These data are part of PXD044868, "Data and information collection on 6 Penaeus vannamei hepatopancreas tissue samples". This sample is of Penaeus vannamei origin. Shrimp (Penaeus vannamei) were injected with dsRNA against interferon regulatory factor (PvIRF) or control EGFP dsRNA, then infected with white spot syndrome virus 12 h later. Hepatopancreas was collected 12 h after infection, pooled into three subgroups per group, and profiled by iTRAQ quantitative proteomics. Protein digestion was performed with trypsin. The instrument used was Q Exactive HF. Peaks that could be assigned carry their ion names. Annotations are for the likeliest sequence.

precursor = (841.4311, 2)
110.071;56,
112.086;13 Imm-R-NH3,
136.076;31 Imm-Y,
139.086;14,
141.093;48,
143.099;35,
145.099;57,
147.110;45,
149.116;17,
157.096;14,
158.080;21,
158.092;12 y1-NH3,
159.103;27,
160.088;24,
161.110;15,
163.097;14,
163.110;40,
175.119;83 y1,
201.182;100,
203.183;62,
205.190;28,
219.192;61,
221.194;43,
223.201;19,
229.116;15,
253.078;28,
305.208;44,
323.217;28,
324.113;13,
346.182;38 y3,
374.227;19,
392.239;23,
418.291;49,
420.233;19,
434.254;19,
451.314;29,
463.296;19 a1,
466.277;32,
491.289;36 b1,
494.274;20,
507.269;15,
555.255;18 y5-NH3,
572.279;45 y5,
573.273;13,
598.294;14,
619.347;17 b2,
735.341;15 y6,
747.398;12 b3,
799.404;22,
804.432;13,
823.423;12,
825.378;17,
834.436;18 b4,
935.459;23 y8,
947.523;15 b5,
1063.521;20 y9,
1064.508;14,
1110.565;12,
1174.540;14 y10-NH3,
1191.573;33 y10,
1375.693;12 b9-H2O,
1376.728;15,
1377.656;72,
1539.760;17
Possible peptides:
1. (+304.21)-WQQSLYPEGNR (confidence 99%)
Modified residues: an iTRAQ 8-plex tag on the N-terminus
Formula: C68[13C]7H112N21[15N]O22
Mass error: -3.0 ppm
Bond coverage: 8 of 10
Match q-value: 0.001
From protein: Glutaminyl-peptide cyclotransferase (C7M84_018351, A0A423SHW4)
Taxon: Penaeus vannamei
Measured neutral mass: 1680.848 Da
Residues the ladder does not order: P7-E8, G9-N10